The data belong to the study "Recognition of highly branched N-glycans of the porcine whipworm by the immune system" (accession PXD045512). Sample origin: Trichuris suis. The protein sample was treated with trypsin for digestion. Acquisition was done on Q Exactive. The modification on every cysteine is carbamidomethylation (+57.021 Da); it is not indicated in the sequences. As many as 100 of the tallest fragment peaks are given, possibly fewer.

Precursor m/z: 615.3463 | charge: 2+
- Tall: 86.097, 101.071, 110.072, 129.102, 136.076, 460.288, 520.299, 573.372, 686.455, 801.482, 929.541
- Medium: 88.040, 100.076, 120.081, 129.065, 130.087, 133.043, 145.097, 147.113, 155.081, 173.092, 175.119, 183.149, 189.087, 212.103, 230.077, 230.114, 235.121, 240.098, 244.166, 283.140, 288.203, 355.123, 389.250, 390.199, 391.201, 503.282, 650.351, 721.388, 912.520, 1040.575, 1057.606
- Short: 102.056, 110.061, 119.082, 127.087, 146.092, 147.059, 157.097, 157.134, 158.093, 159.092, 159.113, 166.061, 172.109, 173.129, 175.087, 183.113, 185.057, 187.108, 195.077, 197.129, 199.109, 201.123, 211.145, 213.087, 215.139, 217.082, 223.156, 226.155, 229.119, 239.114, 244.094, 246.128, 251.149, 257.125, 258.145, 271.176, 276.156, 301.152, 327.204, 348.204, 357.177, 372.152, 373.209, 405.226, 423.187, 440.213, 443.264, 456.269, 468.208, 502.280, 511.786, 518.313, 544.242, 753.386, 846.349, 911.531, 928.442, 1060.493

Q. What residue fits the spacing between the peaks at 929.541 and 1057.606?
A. Difference 128.065, in line with glutamine (Q) (residue mass 128.059).

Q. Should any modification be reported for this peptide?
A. No modification to report.

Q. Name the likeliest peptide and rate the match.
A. ATQQDLLATIR, confident, 99%

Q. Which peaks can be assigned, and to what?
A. imm L/I (86.097) | imm D (88.040) | imm Q (101.071) | a2 (145.097) | b2-H2O (155.081) | y1-NH3 (158.093) | b2 (173.092) | y1 (175.119) | int TI-H2O (197.129) | int DL-CO (201.123) | int TQ-H2O (212.103) | int TI (215.139) | int DL (229.119) | int TQ (230.114) | int QD (244.094) | int QQ (257.125) | y2-NH3 (271.176) | b3-H2O (283.140) | y2 (288.203) | b3 (301.152) | int QDL (357.177) | int QQD (372.152) | y3 (389.250) | y4-NH3 (443.264) | y8-H2O^2+ (456.269) | y4 (460.288) | y9-H2O^2+ (520.299) | b5 (544.242) | y5 (573.372) | y6 (686.455) | y7 (801.482) | y8-H2O (911.531) | y8-NH3 (912.520) | y8 (929.541) | y9-NH3 (1040.575) | y9 (1057.606)

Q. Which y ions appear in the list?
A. y1, y2, y3, y4, y5, y6, y7, y8 and y9.